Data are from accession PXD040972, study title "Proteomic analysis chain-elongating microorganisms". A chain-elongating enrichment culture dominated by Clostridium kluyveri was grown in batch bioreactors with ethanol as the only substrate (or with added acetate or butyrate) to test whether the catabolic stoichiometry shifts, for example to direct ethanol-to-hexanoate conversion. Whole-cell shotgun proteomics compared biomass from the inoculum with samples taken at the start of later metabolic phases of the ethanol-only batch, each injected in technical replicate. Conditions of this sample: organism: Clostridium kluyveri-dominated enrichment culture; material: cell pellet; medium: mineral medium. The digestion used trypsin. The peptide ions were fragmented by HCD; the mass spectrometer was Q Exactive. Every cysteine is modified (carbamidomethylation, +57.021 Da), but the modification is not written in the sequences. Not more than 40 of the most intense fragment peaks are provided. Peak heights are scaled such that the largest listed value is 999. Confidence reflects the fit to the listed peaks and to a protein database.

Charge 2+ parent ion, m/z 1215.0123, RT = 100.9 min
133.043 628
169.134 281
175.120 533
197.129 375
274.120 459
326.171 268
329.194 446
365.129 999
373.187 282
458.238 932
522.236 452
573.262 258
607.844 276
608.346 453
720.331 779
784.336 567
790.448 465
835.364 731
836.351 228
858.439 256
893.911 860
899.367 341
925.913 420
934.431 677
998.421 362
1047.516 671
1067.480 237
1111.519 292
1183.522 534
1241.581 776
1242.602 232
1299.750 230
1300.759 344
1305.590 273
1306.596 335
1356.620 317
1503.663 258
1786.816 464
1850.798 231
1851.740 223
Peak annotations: 175.120 y1 +R, 522.236 y4 +EAM[+15.9949], 784.336 y6 +FD, 899.367 y7 +D, 998.421 y8 +V, 1111.519 y9 +L, 1305.590 y11 +GH, 1850.798 y16, 925.913 y16++, 365.129 b3 +FGC, 329.194 y3-CH4SO, 458.238 y4-CH4SO, 573.262 y5-CH4SO, 720.331 y6-CH4SO, 835.364 y7-CH4SO, 934.431 y8-CH4SO, 1047.516 y9-CH4SO, 1356.620 y12-CH4SO, 1786.816 y16-CH4SO, 893.911 y16-CH4SO++, 133.043 imm(C(cam)), 1306.596 y11 iso1
Sequence: FGCVDGPEFDGHLVDFDEAM[+15.9949]R
Probability correct: 0.90
Modifications: oxidation on M20
Elemental formula: C105H149N27O36S2
Calculated monoisotopic mass: 2428.0100 Da
Matched intensity: 65%
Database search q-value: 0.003